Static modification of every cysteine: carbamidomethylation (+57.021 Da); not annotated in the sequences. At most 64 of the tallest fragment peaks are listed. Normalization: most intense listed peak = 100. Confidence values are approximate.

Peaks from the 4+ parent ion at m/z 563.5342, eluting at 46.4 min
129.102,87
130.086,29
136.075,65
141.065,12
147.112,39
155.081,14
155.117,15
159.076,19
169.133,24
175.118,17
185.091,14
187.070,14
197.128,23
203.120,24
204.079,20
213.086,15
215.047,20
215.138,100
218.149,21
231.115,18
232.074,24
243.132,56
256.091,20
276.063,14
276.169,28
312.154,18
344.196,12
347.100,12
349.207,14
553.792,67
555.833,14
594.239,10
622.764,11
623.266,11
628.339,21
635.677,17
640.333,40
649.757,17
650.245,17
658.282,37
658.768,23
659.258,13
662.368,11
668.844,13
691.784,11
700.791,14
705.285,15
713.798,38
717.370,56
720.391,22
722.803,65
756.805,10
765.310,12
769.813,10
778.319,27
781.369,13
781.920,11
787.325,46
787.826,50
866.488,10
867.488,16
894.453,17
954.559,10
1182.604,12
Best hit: ACDPVFKPGPPTNAHVVDTTK 99%
Theoretical neutral mass: 2250.1103 Da
Precursor error: -1.2 ppm
Matched intensity: 25%
Bonds covered: 10 of 20
Protein: Titin (Ttn, A2ASS6)
Protein positions: 25702-25722
Measured neutral mass: 2250.108 Da
Order not shown by the fragments: A1-C2, P4-K7, P11-H15
Fragment matches: 129.102 [y1-H2O+], 717.370 [y14++], 640.333 [y12++], 147.112 [y1+], 130.086 [y1-NH3+], 232.074 [b2+], 204.079 [a2+], 894.453 [b17++], 635.677 [y18+++], 349.207 [y3+], 668.844 [y13++], 347.100 [b3+], 1182.604 [y11+], 662.368 [y6+]

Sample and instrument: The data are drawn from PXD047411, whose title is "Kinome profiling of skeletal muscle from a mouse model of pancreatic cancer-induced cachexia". Origin (species): Mus musculus. Experimental condition: strain: C57BL/6J; material: quadriceps muscle; extract: multiplexed kinase inhibitor bead enrichment. Digestion protease: trypsin. Acquisition: HCD on Q Exactive HF.